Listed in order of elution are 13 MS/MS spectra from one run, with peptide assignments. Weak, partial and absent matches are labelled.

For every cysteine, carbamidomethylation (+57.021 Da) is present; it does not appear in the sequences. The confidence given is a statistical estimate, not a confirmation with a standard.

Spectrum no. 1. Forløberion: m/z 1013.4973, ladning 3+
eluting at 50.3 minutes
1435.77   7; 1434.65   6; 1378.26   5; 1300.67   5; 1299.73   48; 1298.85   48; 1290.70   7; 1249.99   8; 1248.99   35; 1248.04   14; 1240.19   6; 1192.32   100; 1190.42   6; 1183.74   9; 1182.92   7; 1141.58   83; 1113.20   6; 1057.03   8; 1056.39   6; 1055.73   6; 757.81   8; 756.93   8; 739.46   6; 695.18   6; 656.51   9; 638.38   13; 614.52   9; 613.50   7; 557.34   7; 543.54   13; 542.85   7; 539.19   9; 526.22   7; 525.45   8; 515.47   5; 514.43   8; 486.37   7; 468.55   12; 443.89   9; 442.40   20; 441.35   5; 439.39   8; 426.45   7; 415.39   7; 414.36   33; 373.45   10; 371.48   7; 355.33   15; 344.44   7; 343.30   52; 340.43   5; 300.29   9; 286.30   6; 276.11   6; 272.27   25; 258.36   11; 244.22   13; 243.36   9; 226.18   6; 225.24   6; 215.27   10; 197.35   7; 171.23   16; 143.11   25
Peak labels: 439.39 -> y(3) | 613.50 -> y(5) | 1113.20 -> y(21)(2+) | 1141.58 -> y(22)(2+) | 1192.32 -> y(23)(2+) | 1248.99 -> y(24)(2+) | 1298.85 -> y(25)(2+) | 171.23 -> b(2) | 286.30 -> b(3) | 343.30 -> b(4) | 442.40 -> b(5) | 543.54 -> b(6) | 272.27 -> b(6)(2+) | 656.51 -> b(7) | 525.45 -> b(6)-18 | 638.38 -> b(7)-18 | 739.46 -> b(8)-18 | 414.36 -> a(5) | 258.36 -> a(3) or y(2)-18
Best hit: AVDGVTLTGIN(deam)QTGDQSGQNKPGSVSSYEK
Estimated probability: 25%
Other contenders: AVDGVTLTGINQTGDQSGQN(deam)KPGSVSSYEK (confidence 20%); AVDGVTLTGINQ(deam)TGDQSGQNKPGSVSSYEK (confidence 15%); AVDGVTLTGINQTGDQSGQ(deam)NKPGSVSSYEK (confidence 10%); something unlisted (confidence 30%)
The fragments leave the site open.

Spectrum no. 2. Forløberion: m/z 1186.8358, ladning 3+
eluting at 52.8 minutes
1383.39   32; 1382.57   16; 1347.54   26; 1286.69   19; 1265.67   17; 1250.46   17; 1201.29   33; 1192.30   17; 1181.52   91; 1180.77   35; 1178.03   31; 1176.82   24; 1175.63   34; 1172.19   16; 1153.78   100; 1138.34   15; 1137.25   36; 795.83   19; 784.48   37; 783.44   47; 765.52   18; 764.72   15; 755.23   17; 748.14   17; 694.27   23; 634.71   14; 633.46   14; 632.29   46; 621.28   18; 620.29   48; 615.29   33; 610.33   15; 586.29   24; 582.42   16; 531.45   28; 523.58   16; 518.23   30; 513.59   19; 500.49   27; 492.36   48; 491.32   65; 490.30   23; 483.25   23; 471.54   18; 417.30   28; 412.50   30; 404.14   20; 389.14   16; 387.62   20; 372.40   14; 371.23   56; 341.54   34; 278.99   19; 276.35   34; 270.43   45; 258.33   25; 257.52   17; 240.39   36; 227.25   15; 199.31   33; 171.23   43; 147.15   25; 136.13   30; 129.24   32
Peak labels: 147.15 -> y(1) | 276.35 -> y(2) | 404.14 -> y(3) | 491.32 -> y(4) | 620.29 -> y(5) | 783.44 -> y(6) | 531.45 -> y(8)(2+) | 1137.25 -> y(20)(2+) | 1201.29 -> y(21)(2+) | 199.31 -> b(2) | 371.23 -> b(4) | 518.23 -> b(5) | 632.29 -> b(6) | 615.29 -> b(6)-17 | 171.23 -> a(2) | 490.30 -> a(5) | 1382.57 -> b(12) or y(24)(2+) | 1180.77 -> precursor-18(3+) | 136.13 -> imm. Y | 372.40 -> b(4) M+1 | 621.28 -> y(5) M+1 | 633.46 -> b(6) M+1
Best hit: TPGDFNYAYQKPENAAGSPDEEDYDYESQEK as its M+1 isotope
Estimated probability: 60%
Other contenders: TPGDFNYAYQ(deam)KPENAAGSPDEEDYDYESQEK (confidence 20%); TPGDFNYAYQKPEN(deam)AAGSPDEEDYDYESQEK (confidence 5%); something unlisted (confidence 15%)
Protein match: Microtubule-associated protein 1B (Map1b, P14873)

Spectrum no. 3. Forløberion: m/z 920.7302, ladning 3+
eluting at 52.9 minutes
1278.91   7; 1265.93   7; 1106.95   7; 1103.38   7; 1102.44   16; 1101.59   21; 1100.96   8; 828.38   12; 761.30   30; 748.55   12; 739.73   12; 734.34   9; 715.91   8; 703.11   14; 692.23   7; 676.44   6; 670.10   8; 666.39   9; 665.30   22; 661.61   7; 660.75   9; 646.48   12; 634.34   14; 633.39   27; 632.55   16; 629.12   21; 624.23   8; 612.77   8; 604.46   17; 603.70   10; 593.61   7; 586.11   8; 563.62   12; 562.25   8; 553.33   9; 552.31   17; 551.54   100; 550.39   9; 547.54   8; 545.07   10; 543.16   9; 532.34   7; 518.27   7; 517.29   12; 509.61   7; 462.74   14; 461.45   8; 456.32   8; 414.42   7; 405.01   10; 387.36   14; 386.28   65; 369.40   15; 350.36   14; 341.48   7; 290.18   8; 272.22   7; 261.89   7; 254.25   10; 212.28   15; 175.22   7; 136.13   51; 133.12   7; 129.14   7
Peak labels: 175.22 -> y(1) | 386.28 -> y(3) | 517.29 -> y(4) | 646.48 -> y(5) | 761.30 -> y(6) | 1101.59 -> y(9) | 551.54 -> y(9)(2+) | 350.36 -> b(3) | 550.39 -> b(5) | 665.30 -> b(6) | 828.38 -> b(7) | 603.70 -> b(10)(2+) | 748.55 -> b(12)(2+) | 272.22 -> y(2)-17 | 532.34 -> b(5)-18 | 136.13 -> imm. Y | 387.36 -> y(3) M+1 | 666.39 -> b(6) M+1 | 1102.44 -> y(9) M+1
Best hit: IVHSLDYYNTCEYPNEDEMPNR as its M+1 isotope
Estimated probability: 75%
Other contenders: IVHSLDYYNTCEYPN(deam)EDEMPNR (confidence 10%); something unlisted (confidence 15%)
The extra dalton could be deamidation or an isotope peak.

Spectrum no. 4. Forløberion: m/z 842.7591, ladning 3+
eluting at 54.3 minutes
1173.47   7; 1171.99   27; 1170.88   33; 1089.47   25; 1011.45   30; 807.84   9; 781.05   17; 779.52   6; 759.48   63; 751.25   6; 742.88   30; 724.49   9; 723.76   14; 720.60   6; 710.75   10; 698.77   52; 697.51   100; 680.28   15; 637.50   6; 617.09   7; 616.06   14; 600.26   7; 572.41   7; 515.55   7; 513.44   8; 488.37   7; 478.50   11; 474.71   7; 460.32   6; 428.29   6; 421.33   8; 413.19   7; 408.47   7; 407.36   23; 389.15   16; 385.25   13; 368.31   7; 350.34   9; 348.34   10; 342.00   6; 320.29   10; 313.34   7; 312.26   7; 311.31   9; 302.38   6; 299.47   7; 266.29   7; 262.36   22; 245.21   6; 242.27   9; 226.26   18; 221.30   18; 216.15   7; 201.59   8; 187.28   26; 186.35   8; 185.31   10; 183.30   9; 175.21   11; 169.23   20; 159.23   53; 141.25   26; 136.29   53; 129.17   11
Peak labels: 175.21 -> y(1) | 385.25 -> y(3) | 513.44 -> y(4) | 600.26 -> y(5) | 697.51 -> y(6) | 572.41 -> y(10)(2+) | 616.06 -> y(11)(2+) | 1011.45 -> y(18)(2+) | 1089.47 -> y(20)(2+) | 1170.88 -> y(21)(2+) | 781.05 -> y(21)(3+) | 187.28 -> b(2) | 350.34 -> b(3) | 407.36 -> b(4) | 368.31 -> y(3)-17 | 169.23 -> b(2)-18 | 389.15 -> b(4)-18 | 488.37 -> b(5)-18 | 159.23 -> a(2) | 136.29 -> imm. Y | 408.47 -> b(4) M+1
Best hit: SVYGVTDETQSQ(deam)SPVHIPSQPIR
Estimated probability: 65%
Other contenders: SVYGVTDETQSQSPVHIPSQPIR as its M+1 isotope (confidence 20%); SVYGVTDETQ(deam)SQSPVHIPSQPIR (confidence 10%)
Protein match: Regulator of G-protein signaling 6 (Rgs6, Q9Z2H2)

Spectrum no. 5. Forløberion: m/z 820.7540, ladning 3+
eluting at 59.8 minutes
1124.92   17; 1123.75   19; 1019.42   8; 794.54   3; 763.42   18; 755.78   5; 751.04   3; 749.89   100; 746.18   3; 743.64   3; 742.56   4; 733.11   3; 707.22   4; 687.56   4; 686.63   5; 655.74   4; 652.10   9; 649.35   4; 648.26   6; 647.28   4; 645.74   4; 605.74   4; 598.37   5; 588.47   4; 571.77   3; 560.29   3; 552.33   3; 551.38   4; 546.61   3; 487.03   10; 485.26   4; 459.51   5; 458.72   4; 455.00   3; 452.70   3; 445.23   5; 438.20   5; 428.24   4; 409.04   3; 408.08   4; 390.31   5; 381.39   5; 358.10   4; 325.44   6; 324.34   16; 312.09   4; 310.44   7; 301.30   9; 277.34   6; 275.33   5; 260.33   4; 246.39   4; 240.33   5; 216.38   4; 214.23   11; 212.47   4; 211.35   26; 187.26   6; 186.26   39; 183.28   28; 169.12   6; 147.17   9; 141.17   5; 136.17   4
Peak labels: 147.17 -> y(1) | 310.44 -> y(2) | 381.39 -> y(3) | 551.38 -> y(5) | 763.42 -> y(7) | 794.54 -> y(14)(2+) | 214.23 -> b(2) | 186.26 -> a(2) | 1123.75 -> y(20)(2+) or y(10)-18 | 136.17 -> imm. Y
Best hit: NVPILYTASQACLQHPDVAAYK as its M+1 isotope
Estimated probability: 85%
Other contenders: something unlisted (confidence 15%)
Intensity explained: 23%
Order not shown by the fragments: N1-V2, P3-A8, S9-H15, P16-D17, V18-A19

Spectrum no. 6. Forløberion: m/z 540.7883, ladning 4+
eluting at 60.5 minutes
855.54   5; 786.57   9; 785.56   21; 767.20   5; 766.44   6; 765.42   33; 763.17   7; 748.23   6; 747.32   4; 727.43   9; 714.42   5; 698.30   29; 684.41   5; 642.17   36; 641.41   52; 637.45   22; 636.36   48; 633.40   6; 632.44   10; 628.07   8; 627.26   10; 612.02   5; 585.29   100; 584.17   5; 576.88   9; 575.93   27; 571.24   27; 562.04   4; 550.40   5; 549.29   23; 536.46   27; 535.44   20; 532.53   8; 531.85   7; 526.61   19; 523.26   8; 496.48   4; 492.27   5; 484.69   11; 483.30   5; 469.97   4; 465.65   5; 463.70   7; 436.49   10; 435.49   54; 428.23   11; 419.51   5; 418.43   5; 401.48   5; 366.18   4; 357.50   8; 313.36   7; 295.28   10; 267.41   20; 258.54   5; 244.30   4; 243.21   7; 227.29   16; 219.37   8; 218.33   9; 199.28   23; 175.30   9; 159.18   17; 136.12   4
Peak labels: 175.30 -> y(1) | 435.49 -> y(3) | 218.33 -> y(3)(2+) | 549.29 -> y(4) | 636.36 -> y(5) | 765.42 -> y(6) | 496.48 -> y(8)(2+) | 535.44 -> b(9)(2+) | 357.50 -> b(9)(3+) | 585.29 -> b(10)(2+) | 641.41 -> b(11)(2+) | 428.23 -> b(11)(3+) | 698.30 -> b(12)(2+) | 747.32 -> y(6)-18 | 632.44 -> b(11)-18(2+) | 575.93 -> b(10)-18(2+) or b(15)(3+) | 536.46 -> precursor-18(4+) | 136.12 -> imm. Y | 159.18 -> imm. W | 436.49 -> y(3) M+1 | 550.40 -> y(4) M+1 | 637.45 -> y(5) M+1 | 766.44 -> y(6) M+1
Best hit: RKDPELWGSVLLESNPYR as its M+1 isotope
Estimated probability: 85%
Other contenders: something unlisted (confidence 15%)
Intensity explained: 58%
Order not shown by the fragments: R1-S9, P16-Y17

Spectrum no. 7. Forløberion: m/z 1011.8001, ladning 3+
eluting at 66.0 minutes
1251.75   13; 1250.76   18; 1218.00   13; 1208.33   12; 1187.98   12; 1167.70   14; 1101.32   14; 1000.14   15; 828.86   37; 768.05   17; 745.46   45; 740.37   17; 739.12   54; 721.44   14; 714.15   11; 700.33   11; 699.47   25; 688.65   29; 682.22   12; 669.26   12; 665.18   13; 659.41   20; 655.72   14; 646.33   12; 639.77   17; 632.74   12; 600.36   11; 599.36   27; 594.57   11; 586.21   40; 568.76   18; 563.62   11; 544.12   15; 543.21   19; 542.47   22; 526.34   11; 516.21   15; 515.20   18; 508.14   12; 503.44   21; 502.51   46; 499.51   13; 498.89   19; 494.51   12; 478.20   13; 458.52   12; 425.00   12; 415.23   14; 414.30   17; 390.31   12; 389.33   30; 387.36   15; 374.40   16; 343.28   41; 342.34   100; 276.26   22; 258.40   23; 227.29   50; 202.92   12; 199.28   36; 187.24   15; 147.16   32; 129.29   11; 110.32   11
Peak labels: 147.16 -> y(1) | 276.26 -> y(2) | 389.33 -> y(3) | 502.51 -> y(4) | 688.65 -> y(5) | 745.46 -> y(6) | 1250.76 -> y(10) | 739.12 -> y(12)(2+) | 1167.70 -> y(20)(2+) | 414.30 -> b(3) | 515.20 -> b(4) | 258.40 -> b(4)(2+) | 586.21 -> b(5) | 699.47 -> b(6) | 458.52 -> b(8)(2+) | 508.14 -> b(9)(2+) | 721.44 -> b(13)(2+) | 129.29 -> y(1)-18 | 110.32 -> imm. H | 700.33 -> b(6) M+1 | 1251.75 -> y(10) M+1
Best hit: YLHTALESVSNPEDPECESEGWLLEK as its M+1 isotope
Estimated probability: 85%
Other contenders: something unlisted (confidence 15%)
Intensity explained: 38%
Protein match: Peripherin-2 (Prph2, P15499)
Order not shown by the fragments: Y1-H3, E7-S8, S10-E13, P15-E16, C17-E20

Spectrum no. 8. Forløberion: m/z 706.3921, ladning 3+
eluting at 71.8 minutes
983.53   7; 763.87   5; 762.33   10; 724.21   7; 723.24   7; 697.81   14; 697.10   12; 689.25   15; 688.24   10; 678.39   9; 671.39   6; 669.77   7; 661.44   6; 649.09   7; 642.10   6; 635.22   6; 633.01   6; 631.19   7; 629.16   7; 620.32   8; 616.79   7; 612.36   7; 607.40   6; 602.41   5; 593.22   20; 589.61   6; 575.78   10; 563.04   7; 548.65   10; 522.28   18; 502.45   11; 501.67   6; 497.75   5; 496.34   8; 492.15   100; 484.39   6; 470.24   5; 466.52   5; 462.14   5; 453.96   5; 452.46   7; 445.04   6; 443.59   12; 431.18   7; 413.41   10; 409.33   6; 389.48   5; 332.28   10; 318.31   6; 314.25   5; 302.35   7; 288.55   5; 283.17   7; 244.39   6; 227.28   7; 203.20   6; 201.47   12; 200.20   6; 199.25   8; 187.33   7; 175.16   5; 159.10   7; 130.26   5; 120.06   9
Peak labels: 288.55 -> y(2) | 389.48 -> y(3) | 678.39 -> y(5) | 201.47 -> b(2) | 443.59 -> b(4) | 669.77 -> b(6) | 413.41 -> b(7)(2+)
Best hit: VTLELLRERSLQCETLR as its M+1 isotope
Estimated probability: 30%
Other contenders: KTDTLLYSVLPPSVAN(deam)ELR (confidence 20%); KTDTLLYSVLPPSVANELR as its M+1 isotope (confidence 5%); something unlisted (confidence 45%)

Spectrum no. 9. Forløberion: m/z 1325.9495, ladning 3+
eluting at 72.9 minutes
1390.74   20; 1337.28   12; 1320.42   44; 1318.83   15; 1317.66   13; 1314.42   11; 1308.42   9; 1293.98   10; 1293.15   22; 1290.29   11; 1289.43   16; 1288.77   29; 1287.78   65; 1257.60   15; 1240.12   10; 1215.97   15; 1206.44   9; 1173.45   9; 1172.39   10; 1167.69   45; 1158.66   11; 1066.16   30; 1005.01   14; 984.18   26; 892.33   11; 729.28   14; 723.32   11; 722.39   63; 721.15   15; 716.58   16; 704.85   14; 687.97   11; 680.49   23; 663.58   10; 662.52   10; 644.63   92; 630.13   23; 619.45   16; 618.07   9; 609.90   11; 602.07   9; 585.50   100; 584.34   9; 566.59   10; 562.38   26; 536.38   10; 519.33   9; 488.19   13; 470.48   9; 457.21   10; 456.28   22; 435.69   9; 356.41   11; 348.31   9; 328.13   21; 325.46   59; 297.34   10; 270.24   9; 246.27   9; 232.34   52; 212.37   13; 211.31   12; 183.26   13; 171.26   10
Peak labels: 232.34 -> y(2) | 562.38 -> y(5) | 722.39 -> y(6) | 1287.78 -> y(13) | 644.63 -> y(13)(2+) | 687.97 -> y(14)(2+) | 716.58 -> y(15)(2+) | 984.18 -> y(20)(2+) | 1293.15 -> y(25)(2+) | 171.26 -> b(2) | 270.24 -> b(3) | 1390.74 -> b(13) | 1005.01 -> b(18)(2+) | 1215.97 -> b(22)(2+) | 723.32 -> y(6) M+1 | 1288.77 -> y(13) M+1
Best hit: GLVPLHWADDDGNPTEQYPLNPNGSPGGIAGICSQDGR as its M+1 isotope
Estimated probability: 45%
Other contenders: GLVPLHWADDDGNPTEQYPLNPN(deam)GSPGGIAGICSQDGR (confidence 25%); GLVPLHWADDDGNPTEQYPLN(deam)PNGSPGGIAGICSQDGR (confidence 15%); something unlisted (confidence 15%)
Protein match: Phosphoribosylformylglycinamidine synthase (Pfas, Q5SUR0)

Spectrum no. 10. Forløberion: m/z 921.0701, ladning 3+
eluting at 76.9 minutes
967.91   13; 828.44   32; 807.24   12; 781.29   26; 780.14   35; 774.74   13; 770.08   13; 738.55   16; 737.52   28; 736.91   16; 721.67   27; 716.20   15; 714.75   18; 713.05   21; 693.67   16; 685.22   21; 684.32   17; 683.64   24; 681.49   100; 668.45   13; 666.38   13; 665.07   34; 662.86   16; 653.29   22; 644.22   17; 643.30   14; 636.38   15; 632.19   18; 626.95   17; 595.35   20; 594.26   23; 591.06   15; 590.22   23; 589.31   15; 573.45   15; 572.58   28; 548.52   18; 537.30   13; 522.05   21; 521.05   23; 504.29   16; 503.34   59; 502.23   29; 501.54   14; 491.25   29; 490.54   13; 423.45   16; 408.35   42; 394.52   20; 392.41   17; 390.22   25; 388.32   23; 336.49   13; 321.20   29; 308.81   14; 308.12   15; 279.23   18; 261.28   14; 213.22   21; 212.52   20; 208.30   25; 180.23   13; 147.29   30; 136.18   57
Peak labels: none made
Best hit: no reliable match

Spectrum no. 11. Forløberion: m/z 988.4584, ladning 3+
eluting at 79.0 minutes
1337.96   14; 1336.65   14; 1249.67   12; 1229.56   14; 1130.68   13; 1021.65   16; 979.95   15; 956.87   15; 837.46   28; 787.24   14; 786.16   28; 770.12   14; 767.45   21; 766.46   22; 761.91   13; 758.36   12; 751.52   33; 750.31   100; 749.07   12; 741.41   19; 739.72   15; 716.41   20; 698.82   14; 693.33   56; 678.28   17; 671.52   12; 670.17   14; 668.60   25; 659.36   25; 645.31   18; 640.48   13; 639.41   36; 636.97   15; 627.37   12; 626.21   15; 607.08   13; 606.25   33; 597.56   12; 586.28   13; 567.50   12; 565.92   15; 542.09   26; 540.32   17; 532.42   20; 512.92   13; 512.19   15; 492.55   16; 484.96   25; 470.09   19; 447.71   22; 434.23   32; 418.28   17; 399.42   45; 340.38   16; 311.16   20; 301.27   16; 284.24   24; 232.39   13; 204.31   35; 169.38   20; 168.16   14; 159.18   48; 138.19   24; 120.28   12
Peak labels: 434.23 -> y(4) | 606.25 -> y(6) | 693.33 -> y(7) | 750.31 -> y(8) | 837.46 -> y(9) | 1249.67 -> y(13) | 1336.65 -> y(14) | 540.32 -> b(5) | 639.41 -> b(6) | 565.92 -> b(10)(2+) | 716.41 -> b(12)(2+) | 512.19 -> a(5) | 159.18 -> imm. W | 607.08 -> y(6) M+1 | 640.48 -> b(6) M+1
Best hit: GHESEVFICAWN(deam)PVSDLLASGSGDSTAR
Estimated probability: 55%
Other contenders: GHESEVFICAWNPVSDLLASGSGDSTAR as its M+1 isotope (confidence 35%)
The extra dalton could be deamidation or an isotope peak.

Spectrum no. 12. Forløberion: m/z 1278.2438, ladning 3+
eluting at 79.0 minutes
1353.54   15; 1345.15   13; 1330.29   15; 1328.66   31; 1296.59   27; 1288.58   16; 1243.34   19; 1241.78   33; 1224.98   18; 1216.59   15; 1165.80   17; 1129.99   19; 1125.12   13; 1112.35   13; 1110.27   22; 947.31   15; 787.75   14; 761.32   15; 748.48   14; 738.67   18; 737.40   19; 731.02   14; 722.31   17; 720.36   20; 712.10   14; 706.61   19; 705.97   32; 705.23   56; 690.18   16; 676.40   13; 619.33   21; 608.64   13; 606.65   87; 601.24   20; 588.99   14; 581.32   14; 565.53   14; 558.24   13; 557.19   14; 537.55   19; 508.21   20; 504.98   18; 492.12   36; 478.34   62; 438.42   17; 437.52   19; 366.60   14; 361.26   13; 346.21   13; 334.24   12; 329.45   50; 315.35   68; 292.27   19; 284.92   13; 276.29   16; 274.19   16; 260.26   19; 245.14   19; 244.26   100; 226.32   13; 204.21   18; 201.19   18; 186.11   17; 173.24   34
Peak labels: 244.26 -> y(2) | 315.35 -> y(3) | 478.34 -> y(4) | 606.65 -> y(5) | 705.23 -> y(6) | 1241.78 -> y(10) | 1328.66 -> y(11) | 1216.59 -> y(22)(2+) | 201.19 -> b(2) | 329.45 -> b(3) | 492.12 -> b(4) | 226.32 -> y(2)-18 | 173.24 -> a(2) | 1296.59 -> y(23)(2+) or b(24)(2+) | 1353.54 -> y(24)(2+) or b(25)-18(2+)
Best hit: SIQYTDAGEYICTASN(deam)TIGQDSQSMYLEVQYAPK
Estimated probability: 30%
Other contenders: SIQYTDAGEYICTASNTIGQ(deam)DSQSMYLEVQYAPK (confidence 25%); SIQYTDAGEYICTASNTIGQDSQ(deam)SMYLEVQYAPK (confidence 15%); something unlisted (confidence 30%)
The fragments leave the site open.

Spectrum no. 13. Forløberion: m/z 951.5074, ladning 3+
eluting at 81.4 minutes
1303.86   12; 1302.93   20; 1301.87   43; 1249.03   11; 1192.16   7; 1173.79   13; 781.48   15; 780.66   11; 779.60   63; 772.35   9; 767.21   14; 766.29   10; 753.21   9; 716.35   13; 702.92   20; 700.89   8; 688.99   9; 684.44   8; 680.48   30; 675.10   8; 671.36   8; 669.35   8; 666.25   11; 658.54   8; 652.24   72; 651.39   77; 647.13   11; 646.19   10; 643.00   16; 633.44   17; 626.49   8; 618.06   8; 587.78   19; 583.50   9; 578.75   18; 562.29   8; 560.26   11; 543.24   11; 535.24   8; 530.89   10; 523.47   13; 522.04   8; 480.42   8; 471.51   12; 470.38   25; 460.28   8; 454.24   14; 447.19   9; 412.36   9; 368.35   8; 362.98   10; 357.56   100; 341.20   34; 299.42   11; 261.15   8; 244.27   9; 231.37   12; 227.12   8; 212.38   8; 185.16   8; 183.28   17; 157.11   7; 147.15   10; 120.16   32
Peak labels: 147.15 -> y(1) | 357.56 -> y(3) | 470.38 -> y(4) | 633.44 -> y(5) | 1301.87 -> y(11) | 651.39 -> y(11)(2+) | 716.35 -> y(12)(2+) | 185.16 -> b(2) | 299.42 -> b(3) | 412.36 -> b(4) | 543.24 -> b(5) | 680.48 -> b(6) | 779.60 -> b(7) | 530.89 -> b(10)(2+) | 1173.79 -> b(11) | 587.78 -> b(11)(2+) | 522.04 -> b(10)-18(2+) | 157.11 -> a(2) | 120.16 -> imm. F | 780.66 -> b(7) M+1 | 1302.93 -> y(11) M+1
Best hit: IANLMHVPPSLFTEPNEISQYLPIK as its M+1 isotope
Estimated probability: 85%
Other contenders: something unlisted (confidence 15%)
Intensity explained: 50%
Protein match: TIP41-like protein (Tiprl, Q8BH58)
Order not shown by the fragments: I1-A2, P8-S10, F12-T13, P15-Q20, P23-I24

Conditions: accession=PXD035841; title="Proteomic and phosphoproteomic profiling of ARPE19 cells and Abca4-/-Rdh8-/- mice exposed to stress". Species in the dataset: Homo sapiens and Mus musculus. Conditions of this sample: genotype: Abca4-/-Rdh8-/- double knockout; material: retina. The digest was prepared with trypsin. Run on Orbitrap Fusion Lumos, fragmented with HCD. Fragment m/z values are accurate only to about 0.5.